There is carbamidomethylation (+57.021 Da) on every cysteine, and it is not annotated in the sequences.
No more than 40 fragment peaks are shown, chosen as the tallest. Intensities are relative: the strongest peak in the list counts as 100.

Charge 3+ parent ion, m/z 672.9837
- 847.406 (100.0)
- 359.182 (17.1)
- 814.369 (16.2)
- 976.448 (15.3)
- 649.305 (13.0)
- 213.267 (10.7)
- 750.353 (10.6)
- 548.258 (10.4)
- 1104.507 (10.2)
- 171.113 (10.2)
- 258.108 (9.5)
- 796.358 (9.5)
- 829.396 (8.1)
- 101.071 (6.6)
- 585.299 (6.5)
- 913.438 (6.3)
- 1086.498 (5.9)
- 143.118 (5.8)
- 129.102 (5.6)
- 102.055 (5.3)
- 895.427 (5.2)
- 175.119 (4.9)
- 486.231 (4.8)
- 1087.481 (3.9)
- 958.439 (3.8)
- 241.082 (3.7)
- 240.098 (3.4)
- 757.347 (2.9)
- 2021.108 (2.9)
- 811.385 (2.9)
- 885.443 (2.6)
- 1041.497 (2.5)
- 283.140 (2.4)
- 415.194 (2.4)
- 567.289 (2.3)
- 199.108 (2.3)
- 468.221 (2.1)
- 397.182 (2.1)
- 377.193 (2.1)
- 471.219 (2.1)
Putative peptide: VASGGGGVGDGVQEPTTGNW(ox)R
Confidence: 0.90
Modified residues: oxidation on W20
Formula: C83H129N27O32
Theoretical neutral mass: 2015.9297 Da
Precursor mass error: -0.2 ppm
Intensity explained: 90%
Observed mass: 2015.929 Da
Matched peaks: y7 (847.406); y2-H2O (359.182); b11 (814.369); y8 (976.448); y5 (649.305); y6 (750.353); y4 (548.258); y9 (1104.507); b2 (171.113); int QE (258.108); b11-H2O (796.358); y7-H2O (829.396); Imm-Q (101.071); b8 (585.299); b12 (913.438); y9-H2O (1086.498); a2 (143.118); Imm-E (102.055); b12-H2O (895.427); y1 (175.119); b7 (486.231); y9-NH3 (1087.481); y8-H2O (958.439); int QE-H2O (240.098); b10 (757.347); a12 (885.443); b13 (1041.497); b8-H2O (567.289); int PT (199.108); b7-H2O (468.221); y2 (377.193); int PTTGN (471.219)

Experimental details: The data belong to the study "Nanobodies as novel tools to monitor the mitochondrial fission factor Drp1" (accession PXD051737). Species sampled: Homo sapiens. Sample conditions: strain: HEK293; material: cell lysate pull-down (bound fraction); extract: nanotrap immunoprecipitation. Protein digestion was performed with trypsin. The measurements were made on Q Exactive HF. Processing: isotope clusters collapsed and converted to charge 1; other peaks left as measured.